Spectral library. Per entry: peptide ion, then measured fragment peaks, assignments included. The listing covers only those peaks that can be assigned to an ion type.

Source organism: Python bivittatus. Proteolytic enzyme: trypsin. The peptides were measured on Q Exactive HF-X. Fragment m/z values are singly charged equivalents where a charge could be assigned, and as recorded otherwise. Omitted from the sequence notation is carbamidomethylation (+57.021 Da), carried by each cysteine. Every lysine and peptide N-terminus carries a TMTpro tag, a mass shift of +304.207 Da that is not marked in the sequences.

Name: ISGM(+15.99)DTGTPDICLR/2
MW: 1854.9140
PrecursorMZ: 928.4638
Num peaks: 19
175.119 348 y1
288.203 82 y2
305.214 308 intact tag
390.303 406 a1
418.298 617 b1
431.208 86 y3-17
448.234 78 y3
505.330 182 b2
561.318 999 y4
760.414 242 b5-64
773.397 277 y6
824.416 92 b5
931.466 92 y8
1019.531 155 b8-64
1032.514 781 y9
1147.538 144 y10
1231.611 257 b10-64
1287.598 104 y12-64
1295.609 72 b10
Chance of being right: 99%